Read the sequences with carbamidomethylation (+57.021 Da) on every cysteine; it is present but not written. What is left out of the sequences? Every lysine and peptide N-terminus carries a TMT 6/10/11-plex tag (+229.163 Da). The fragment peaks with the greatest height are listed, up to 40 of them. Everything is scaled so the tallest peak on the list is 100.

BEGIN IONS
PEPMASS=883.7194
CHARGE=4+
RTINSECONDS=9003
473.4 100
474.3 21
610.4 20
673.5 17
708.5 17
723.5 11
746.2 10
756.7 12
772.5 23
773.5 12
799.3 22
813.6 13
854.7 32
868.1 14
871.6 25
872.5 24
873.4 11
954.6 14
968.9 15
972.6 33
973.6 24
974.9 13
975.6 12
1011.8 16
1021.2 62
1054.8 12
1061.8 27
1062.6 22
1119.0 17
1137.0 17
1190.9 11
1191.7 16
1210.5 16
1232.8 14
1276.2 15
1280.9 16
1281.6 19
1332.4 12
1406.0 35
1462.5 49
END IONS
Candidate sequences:
  NSLEVVTPEVLGESDHGNCITSLQLHPK | probable, 90%
Molecular formula: C147[13C]8H253N39[15N]2O50S; Precursor mass error: +1.1 ppm; Bond coverage: 9 of 27; Species: Homo sapiens; Order not shown by the fragments: N1-E4, P8-L11, G12-I20, T21-Q24, P27-K28
Fragment assignments:
473.4: y2
474.3: y2 isotope
610.4: y3
673.5: b4
723.5: y4
772.5: b5
773.5: b5 isotope
799.3: y12^2 or b13^2
871.6: b6
954.6: b7-H2O
968.9: y15^2 or b16^2
972.6: b7
973.6: b7 isotope
1061.8: y17^2
1190.9: b20^2
1280.9: y21^2
1332.4: b23-H2O^2

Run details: The sample derives from Homo sapiens. Experimental condition: run type: fraction series; strain: Jurkat; material: cells; health: T-cell acute lymphoblastic leukemia cell line; time: 4 hours; tmt channels: vehicle (DMSO) x3, ALV1 1 µM, ALV2 1 µM; fraction: 10. Proteins were subjected to digestion with trypsin. Measured on Orbitrap Fusion Lumos (CID). Fragment tolerance: 0.5 m/z.